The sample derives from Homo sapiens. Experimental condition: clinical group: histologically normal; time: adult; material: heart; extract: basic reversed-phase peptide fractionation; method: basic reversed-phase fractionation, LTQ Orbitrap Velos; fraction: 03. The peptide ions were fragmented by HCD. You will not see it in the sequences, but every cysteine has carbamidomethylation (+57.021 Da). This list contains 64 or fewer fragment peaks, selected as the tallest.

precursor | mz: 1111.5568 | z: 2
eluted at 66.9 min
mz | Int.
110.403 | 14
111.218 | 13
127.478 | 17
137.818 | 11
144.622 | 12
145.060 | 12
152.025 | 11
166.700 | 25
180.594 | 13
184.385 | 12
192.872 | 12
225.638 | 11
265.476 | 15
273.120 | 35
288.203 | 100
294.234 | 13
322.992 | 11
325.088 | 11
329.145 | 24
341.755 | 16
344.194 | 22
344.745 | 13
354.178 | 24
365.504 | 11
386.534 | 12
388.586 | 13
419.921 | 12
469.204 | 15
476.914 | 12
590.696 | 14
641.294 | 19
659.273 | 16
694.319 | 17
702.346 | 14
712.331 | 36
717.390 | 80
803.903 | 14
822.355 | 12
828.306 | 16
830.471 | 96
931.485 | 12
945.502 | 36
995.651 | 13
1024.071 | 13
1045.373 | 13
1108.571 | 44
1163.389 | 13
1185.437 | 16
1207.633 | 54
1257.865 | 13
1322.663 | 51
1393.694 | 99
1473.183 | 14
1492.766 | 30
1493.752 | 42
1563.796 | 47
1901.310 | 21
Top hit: GTGGVDTAAVADVYDISNIDRI
Probability: 99%
Alternative assignments: none in contention
Modified residues: none; Monoisotopic mass: 2221.0863 Da; Intensity explained: 57%; Bond coverage: 11 of 21
Fragment annotation: b4 = 273.120, y2 = 288.203, GGVD internal = 329.145, b5-18 = 354.178, b6-18 = 469.204, b8-18 = 641.294, b9-18 = 712.331, y6 = 717.390, y7 = 830.471, y8 = 945.502, y9 = 1108.571, y10 = 1207.633, y11 = 1322.663, y12 = 1393.694, y13 = 1492.766, y14 = 1563.796